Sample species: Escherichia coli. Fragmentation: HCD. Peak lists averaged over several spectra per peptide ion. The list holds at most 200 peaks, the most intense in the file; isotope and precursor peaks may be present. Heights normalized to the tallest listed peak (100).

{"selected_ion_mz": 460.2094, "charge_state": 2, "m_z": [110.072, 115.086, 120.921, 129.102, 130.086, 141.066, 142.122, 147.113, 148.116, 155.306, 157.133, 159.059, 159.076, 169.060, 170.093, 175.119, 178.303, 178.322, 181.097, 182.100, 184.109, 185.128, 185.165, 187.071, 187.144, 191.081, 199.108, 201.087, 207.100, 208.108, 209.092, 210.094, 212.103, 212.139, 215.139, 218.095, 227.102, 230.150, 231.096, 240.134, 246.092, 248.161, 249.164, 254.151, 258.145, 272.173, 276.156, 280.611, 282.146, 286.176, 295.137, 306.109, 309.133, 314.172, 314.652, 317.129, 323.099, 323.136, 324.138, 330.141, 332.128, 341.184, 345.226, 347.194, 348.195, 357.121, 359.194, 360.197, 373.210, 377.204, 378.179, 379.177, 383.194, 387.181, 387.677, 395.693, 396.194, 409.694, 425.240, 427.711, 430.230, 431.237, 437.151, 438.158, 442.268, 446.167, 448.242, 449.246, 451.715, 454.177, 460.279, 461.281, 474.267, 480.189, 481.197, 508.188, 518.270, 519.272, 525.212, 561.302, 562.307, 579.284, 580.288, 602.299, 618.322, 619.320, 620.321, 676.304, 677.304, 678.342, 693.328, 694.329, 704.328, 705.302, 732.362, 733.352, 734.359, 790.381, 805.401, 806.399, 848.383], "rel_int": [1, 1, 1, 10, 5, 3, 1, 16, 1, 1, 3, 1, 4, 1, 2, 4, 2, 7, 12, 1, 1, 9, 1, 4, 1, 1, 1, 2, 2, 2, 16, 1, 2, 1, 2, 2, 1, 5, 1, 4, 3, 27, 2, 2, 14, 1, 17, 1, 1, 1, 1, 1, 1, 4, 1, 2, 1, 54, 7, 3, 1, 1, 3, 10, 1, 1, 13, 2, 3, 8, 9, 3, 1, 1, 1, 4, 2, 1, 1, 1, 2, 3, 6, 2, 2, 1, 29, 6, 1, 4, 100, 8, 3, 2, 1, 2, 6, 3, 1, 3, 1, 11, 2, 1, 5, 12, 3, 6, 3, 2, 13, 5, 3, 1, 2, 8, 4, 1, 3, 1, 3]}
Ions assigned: 733.35 -> y7, 618.32 -> y6, 187.07 -> b2, 175.12 -> y1, 734.36 -> y7 isotope, 159.08 -> a2, 345.23 -> y3, 848.38 -> y8, 474.27 -> y4, 561.30 -> y5, 169.06 -> b2-H2O, 562.31 -> y5 isotope
Assignment: ADN[Deamidated]GSEGLR
Probability: 90%
PTMs: deamidation on N3; Calculated monoisotopic mass: 918.4043 Da; Intensity explained: 7%; From protein: Protein HemY (hemY, P0ACB7); Location: 241-249; Protein's organism: Escherichia coli; Residues whose order the peaks leave open: G7-L8
Looks chimeric with: EPNMAETK, 2+, precursor 460.21. Ions: 147.11 -> y1, 227.10 -> b2, 248.16 -> y2, 377.20 -> y3, 448.24 -> y4, 579.28 -> y5, 693.33 -> y6, 790.38 -> y7